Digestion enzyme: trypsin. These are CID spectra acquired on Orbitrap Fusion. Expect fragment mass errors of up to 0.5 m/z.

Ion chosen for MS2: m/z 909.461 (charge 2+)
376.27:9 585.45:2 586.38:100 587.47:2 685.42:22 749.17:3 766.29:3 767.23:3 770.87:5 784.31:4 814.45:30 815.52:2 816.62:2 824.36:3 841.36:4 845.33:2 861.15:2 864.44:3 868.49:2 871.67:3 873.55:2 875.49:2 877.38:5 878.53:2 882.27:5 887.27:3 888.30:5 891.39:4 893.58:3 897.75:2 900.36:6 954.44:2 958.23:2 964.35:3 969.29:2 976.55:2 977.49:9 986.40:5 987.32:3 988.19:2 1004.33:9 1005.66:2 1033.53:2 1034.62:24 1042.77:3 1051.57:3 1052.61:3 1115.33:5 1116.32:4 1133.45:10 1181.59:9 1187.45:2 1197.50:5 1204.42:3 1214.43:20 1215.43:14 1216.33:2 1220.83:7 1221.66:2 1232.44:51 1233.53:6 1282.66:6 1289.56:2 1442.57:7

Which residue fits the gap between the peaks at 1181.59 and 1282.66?
Gap 101.07: threonine (T), residue mass 101.05.

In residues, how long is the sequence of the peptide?
It contains 13 residues.

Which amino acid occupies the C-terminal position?
The residue is lysine (K).

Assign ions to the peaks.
{"y(1) +K[+229.1629]": 376.27, "y(3) +PI": 586.38, "y(4) +V": 685.42, "y(5) +E": 814.45, "y(6) +Y": 977.49, "y(7) +G": 1034.62, "y(8) +F": 1181.59, "y(9) +T": 1282.66, "y(11)++ +EE": 770.87, "b(6)": 784.31, "b(7) +G": 841.36, "b(8) +Y": 1004.33, "b(9) +E": 1133.45, "b(10) +V": 1232.44, "b(12) +PI": 1442.57, "b(6)-H2O": 766.29, "b(8)-H2O": 986.40, "b(9)-H2O": 1115.33, "b(10)-H2O": 1214.43, "a(10)": 1204.42, "precursor-H2O++": 900.36, "y(3) 13C": 587.47, "y(5) 13C": 815.52, "b(10) 13C": 1233.53}

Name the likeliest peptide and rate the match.
YNEETFGYEVPIK[+229.1629]
P(correct): 0.99